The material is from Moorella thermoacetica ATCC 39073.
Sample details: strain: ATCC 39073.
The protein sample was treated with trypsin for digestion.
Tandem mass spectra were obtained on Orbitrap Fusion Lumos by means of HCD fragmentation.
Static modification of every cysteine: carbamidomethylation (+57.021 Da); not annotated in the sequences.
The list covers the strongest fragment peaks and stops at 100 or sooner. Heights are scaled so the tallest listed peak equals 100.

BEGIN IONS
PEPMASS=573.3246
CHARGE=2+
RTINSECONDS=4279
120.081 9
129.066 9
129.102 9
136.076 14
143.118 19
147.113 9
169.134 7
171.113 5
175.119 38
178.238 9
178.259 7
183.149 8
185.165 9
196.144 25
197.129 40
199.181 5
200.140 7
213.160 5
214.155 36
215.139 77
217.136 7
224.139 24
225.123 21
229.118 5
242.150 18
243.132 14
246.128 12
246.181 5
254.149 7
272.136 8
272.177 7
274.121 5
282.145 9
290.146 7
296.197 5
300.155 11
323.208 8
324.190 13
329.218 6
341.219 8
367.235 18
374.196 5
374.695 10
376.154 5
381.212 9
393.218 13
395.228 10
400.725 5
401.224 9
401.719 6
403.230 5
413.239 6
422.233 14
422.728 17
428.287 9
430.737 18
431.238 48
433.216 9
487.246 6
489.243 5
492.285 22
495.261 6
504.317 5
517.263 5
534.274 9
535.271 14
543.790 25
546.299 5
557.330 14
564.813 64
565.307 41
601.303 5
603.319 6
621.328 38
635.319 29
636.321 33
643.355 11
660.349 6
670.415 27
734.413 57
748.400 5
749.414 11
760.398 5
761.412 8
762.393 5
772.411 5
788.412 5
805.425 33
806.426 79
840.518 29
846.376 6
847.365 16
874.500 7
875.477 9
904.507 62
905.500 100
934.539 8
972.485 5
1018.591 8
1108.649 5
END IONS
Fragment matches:
y1 +R	175.12
y2 +D	290.15
y3 +I	403.23
y4 +M	534.27
y5 +T	635.32
y6 +L	748.40
y7 +G	805.43
b2 +QL	242.15
b3 +V	341.22
y2-H2O	272.14
b2-H2O	224.14
b2-NH3	225.12
b3-H2O	323.21
b3-NH3	324.19
b4-NH3	381.21
a2	214.16
parent-NH3 2+	564.81
Proposed sequence: QLVGLTMIDR
Estimated confidence: probable, 90%
Other contenders: none in contention
Mods: none; Calculated mass: 1144.6274 Da; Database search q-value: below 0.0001; Residues the ladder does not order: Q1-L2
Another precursor seems to contribute: EIGLLEVM[Oxidation]VK, 2+, precursor 573.83. Ions: y1 147.11, b2 243.13, y2 246.18, b3 300.16, y3 393.22, b4 413.24, y4 492.29, y5 621.33, y6 734.41